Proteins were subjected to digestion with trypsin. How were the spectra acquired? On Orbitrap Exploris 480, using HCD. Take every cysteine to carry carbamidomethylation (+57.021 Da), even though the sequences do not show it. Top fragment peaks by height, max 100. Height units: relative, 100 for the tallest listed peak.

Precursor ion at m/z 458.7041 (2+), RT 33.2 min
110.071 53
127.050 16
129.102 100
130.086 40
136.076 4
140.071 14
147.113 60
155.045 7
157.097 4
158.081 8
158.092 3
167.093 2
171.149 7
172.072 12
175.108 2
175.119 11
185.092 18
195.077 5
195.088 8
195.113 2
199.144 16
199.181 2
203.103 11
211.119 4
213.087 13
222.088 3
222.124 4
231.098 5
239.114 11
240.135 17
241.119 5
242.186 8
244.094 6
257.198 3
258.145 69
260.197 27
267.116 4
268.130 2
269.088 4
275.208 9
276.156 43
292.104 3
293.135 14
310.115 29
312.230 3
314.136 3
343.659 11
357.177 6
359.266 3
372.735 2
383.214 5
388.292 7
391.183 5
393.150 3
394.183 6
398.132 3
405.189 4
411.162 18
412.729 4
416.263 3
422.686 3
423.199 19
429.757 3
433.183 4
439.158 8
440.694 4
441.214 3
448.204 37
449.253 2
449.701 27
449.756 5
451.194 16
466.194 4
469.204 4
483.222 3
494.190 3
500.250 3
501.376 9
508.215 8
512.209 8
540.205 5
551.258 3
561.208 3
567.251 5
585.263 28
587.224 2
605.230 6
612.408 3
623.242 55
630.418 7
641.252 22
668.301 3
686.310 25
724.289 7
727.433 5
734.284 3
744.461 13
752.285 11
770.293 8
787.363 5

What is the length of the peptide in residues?
Peptide length = 8 residues.

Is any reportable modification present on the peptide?
No, none.

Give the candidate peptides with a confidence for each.
1) ETTHGDEK - 0.99

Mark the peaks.
129.10 → y1-H2O
258.15 → y2-H2O
147.11 → y1
623.24 → b6-H2O
110.07 → imm H
276.16 → y2
130.09 → y1-NH3
448.20 → y4
310.12 → int. HGD
585.26 → y5
449.70 → precursor-H2O 2+
686.31 → y6
641.25 → b6
411.16 → int. THGD
451.19 → b4-H2O
293.14 → y5 2+
213.09 → b2-H2O
203.10 → a2
239.11 → int. TH
343.66 → y6 2+
752.29 → b7-H2O
508.22 → b5-H2O
195.09 → int. HG
770.29 → b7
439.16 → int. HGDE
394.18 → y7 2+
787.36 → y7
567.25 → y5-H2O
391.18 → y3
231.10 → b2
211.12 → int. TH-CO
469.20 → b4
668.30 → y6-H2O
314.14 → b3-H2O
167.09 → int. HG-CO

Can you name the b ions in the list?
b2, b4, b6 and b7.

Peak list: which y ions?
y1, y2, y3, y4, y5, y6 and y7.